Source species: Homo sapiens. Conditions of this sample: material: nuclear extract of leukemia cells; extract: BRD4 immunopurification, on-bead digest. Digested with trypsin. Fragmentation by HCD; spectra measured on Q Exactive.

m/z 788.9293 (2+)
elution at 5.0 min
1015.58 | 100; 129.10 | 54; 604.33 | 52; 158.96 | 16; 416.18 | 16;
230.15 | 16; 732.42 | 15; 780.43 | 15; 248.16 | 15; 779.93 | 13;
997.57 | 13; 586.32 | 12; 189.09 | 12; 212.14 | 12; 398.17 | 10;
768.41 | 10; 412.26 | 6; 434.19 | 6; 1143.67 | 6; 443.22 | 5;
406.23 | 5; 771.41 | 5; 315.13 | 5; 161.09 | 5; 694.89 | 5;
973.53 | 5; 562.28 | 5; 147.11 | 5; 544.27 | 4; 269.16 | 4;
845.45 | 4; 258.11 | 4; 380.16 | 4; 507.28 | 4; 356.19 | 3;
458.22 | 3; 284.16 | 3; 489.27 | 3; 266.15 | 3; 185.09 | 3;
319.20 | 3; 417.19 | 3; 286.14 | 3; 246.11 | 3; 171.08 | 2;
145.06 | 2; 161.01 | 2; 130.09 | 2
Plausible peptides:
1. TSSGTKPSVKPTSATK: 99%
Modified residues: none; Formula: C66H117N19O25; Theoretical neutral mass: 1575.8468 Da; Mass error: -1.7 ppm; Matched intensity: 85%; Source protein: Zinc finger protein 638 (ZNF638, Q14966); Order not fixed by the main ion series: T1-S2, S3-T5, P7-V9
Peaks accounted for:
m/z 129.10: y1-H2O
m/z 130.09: y1-NH3
m/z 145.06: int. SG
m/z 147.11: y1
m/z 161.09: a2
m/z 171.08: b2-H2O
m/z 185.09: int. PS
m/z 189.09: b2
m/z 230.15: y2-H2O
m/z 246.11: int. SGT
m/z 248.16: y2
m/z 258.11: b3-H2O
m/z 266.15: int. PSV-H2O
m/z 284.16: int. PSV
m/z 286.14: int. PTS
m/z 315.13: b4-H2O
m/z 319.20: y3
m/z 406.23: y4
m/z 412.26: int. KPSV
m/z 416.18: b5-H2O
m/z 434.19: b5
m/z 458.22: int. PTSAT
m/z 489.27: y5-H2O
m/z 507.28: y5
m/z 544.27: b6-H2O
m/z 562.28: b6
m/z 586.32: b12²⁺
m/z 604.33: y6
m/z 694.89: y14²⁺
m/z 732.42: y7
m/z 779.93: prec-H2O²⁺
m/z 780.43: prec-NH3²⁺
m/z 845.45: b9
m/z 973.53: b10
m/z 997.57: y10-H2O
m/z 1015.58: y10
m/z 1143.67: y11